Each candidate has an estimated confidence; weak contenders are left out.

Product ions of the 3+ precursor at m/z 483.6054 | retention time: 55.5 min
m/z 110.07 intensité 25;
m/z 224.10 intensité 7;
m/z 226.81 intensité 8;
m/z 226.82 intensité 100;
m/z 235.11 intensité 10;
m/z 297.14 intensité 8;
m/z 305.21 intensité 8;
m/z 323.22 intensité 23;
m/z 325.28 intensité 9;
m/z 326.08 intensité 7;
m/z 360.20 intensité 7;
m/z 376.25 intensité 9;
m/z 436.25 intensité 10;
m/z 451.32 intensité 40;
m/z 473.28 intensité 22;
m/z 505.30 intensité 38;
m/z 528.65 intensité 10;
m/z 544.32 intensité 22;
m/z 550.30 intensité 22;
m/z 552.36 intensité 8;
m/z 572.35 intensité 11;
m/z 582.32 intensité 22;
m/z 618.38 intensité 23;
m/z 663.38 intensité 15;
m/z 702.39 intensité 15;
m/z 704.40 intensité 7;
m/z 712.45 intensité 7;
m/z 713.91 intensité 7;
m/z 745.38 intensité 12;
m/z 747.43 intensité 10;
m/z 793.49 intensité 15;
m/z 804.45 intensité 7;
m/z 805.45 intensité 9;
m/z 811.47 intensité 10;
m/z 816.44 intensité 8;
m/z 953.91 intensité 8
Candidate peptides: {"[TMTpro]-AELESAALNAR": "99%"}
Molecular formula: C55[13C]7H106N16[15N]2O21
Calculated mass: 1447.7955 Da
Precursor error: -0.8 ppm
Backbone bonds with an ion: 7 of 10
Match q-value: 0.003
Observed mass: 1447.794 Da
Residues the ladder does not order: S5-A6, N9-R11
Matched peaks: 360.20 y3; 473.28 y4; 544.32 y5; 702.39 y7; 376.25 b1; 505.30 b2; 618.38 b3; 747.43 b4; 816.44 b5-18; 305.21 tag ion

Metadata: The digesting enzyme was trypsin. The instrument used was Orbitrap Fusion Lumos.